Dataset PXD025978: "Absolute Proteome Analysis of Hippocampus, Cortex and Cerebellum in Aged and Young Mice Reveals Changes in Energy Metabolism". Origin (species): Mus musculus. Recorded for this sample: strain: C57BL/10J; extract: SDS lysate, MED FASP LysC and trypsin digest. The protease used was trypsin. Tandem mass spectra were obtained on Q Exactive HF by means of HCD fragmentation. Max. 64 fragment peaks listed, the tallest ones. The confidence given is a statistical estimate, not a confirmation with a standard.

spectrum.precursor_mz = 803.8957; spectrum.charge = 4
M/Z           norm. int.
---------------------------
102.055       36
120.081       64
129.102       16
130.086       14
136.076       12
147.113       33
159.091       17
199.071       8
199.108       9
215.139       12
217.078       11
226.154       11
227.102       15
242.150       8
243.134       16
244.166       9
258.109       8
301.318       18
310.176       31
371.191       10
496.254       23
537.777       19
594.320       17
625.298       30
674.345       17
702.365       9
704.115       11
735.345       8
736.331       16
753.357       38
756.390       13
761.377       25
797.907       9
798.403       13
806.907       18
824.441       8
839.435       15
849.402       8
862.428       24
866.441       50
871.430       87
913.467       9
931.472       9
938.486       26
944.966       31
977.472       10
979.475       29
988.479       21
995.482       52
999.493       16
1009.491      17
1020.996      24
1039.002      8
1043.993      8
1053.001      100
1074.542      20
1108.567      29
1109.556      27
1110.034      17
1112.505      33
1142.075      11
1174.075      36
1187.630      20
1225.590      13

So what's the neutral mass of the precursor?
With 1.00728 as the proton mass, (m/z − 1.00728) × 4 = 3211.554 Da.

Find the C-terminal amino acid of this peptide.
The residue is lysine (K).

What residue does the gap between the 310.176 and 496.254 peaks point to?
The gap is 186.078, which matches tryptophan (W), residue mass 186.079.

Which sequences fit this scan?
LRPEM[+15.9949]LQDLRENTEFSELELQEWYK
Confidence: confident, 99%

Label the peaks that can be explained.
102.055 → imm E
120.081 → imm F
129.102 → y1-H2O
130.086 → y1-NH3
136.076 → imm Y
147.113 → y1
159.091 → imm W
199.108 → PE-CO internal
215.139 → EL-CO internal
227.102 → PE internal
242.150 → LQ internal
243.134 → EL internal
258.109 → QE internal
310.176 → y2
371.191 → ELQ internal
496.254 → y3
625.298 → y4
735.345 → y5-H2O
736.331 → y5-NH3
753.357 → y5
756.390 → b12++
797.907 → b13-H2O++
798.403 → b13-NH3++
806.907 → b13++
862.428 → b14-H2O++
866.441 → y6
871.430 → b14++
944.966 → b15++
977.472 → y7-H2O
979.475 → b16-H2O++
988.479 → b16++
995.482 → y7
999.493 → b8
1043.993 → b17-H2O++
1053.001 → b17++
1108.567 → y8
1174.075 → b19++